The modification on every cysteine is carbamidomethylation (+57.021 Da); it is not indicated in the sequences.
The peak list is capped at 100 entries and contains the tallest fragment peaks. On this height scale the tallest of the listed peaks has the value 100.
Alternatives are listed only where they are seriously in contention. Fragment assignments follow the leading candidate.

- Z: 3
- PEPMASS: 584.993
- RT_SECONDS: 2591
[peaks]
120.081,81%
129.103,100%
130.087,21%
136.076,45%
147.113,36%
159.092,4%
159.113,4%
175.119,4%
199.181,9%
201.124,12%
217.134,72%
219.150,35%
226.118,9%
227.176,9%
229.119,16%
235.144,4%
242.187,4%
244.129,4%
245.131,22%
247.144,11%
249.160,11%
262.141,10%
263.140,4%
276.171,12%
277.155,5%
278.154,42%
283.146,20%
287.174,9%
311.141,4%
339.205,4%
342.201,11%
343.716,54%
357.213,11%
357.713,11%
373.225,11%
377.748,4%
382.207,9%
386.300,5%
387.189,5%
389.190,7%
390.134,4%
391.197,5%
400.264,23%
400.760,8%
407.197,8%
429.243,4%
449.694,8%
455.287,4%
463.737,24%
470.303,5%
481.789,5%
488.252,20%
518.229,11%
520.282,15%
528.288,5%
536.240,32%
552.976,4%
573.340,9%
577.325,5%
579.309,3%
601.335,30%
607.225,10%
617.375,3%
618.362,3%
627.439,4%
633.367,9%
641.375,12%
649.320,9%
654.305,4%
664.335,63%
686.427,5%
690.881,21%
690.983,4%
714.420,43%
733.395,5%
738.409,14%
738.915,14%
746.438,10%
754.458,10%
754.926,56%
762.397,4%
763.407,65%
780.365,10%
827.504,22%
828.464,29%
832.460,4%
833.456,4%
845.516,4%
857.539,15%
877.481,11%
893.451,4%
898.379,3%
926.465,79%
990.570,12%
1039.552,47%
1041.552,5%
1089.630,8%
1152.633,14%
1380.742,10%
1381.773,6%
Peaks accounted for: 147.11 is y1; 278.15 is y2; 407.20 is y3; 536.24 is y4; 664.34 is y5; 763.41 is y6; 382.21 is y6^2; 926.47 is y7; 463.74 is y7^2; 1039.55 is y8; 520.28 is y8^2; 1152.63 is y9; 633.37 is y10^2; 1380.74 is y11; 690.88 is y11^2; 754.93 is y12^2; 828.46 is y13^2; 245.13 is b2; 373.23 is b3; 488.25 is b4; 601.34 is b5; 714.42 is b6; 357.71 is b6^2; 827.50 is b7; 990.57 is b8; 1089.63 is b9; 738.41 is b12^2; 129.10 is y1-H2O; 130.09 is y1-NH3; 389.19 is y3-H2O; 518.23 is y4-H2O; 217.13 is a2; 573.34 is a5; 686.43 is a6; 199.18 is internal II-CO; 201.12 is internal DI-CO; 227.18 is internal II; 229.12 is internal DI; 235.14 is internal YV-CO; 244.13 is internal KD; 249.16 is internal LY-CO; 263.14 is internal YV; 276.17 is internal FK; 277.16 is internal LY; 342.20 is internal DII; 357.21 is internal KDI; 387.19 is internal KEE; 390.13 is internal EEM; 391.20 is internal FKD; 455.29 is internal DIIL; 120.08 is imm. F; 136.08 is imm. Y; 738.92 is b12^2 M+1
Sequence: PFKDIILYVKEEMK - confident
Modified residues: none; Theoretical neutral mass: 1751.9532 Da; Explained intensity: 76%; Measured neutral mass: 1751.957 Da; Order taken from the database: none

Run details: Sample from Homo sapiens. Fragmentation mode: HCD.